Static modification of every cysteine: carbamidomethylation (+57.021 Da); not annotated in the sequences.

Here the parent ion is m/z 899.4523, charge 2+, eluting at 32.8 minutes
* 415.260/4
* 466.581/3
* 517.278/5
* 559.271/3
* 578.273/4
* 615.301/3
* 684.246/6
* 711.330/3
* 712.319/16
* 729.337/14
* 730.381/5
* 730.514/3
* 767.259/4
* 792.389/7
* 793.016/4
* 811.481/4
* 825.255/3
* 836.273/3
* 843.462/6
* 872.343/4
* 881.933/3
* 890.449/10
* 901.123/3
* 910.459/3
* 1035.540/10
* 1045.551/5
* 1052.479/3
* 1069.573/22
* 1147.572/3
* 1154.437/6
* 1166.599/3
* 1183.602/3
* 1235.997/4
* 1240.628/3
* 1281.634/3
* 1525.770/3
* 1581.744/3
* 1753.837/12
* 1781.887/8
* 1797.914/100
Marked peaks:
517.278 → y4
730.381 → y6
843.462 → y7
1069.573 → y9
1183.602 → y10
1240.628 → y11
792.389 → y14(2+)
615.301 → b6
729.337 → b7
1281.634 → b12
1166.599 → y10-NH3
711.330 → b7-H2O
712.319 → b7-NH3
890.449 → p-H2O(2+)
Peptide call: LTVEDGNPEINVQVDR, probability 0.90
Error: -0.2 ppm
Share of listed intensity explained: 33%
Backbone bonds with an ion: 7 of 15
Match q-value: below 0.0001
From protein: Hydrophobic/amphiphilic exporter-1, HAE1 family (SAMN05444388_101682, A0A1M5H3U1)
Residues the ladder does not order: L1-T2, V3-D5, P8-E9, N11-V12, Q13-R16

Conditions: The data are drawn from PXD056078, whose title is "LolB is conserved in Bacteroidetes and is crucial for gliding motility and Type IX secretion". The sample material stems from Flavobacterium johnsoniae. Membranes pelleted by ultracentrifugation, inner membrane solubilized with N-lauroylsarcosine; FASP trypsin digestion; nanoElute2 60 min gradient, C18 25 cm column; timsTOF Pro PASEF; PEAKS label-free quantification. The protein sample was treated with trypsin for digestion. Spectra from timsTOF Pro.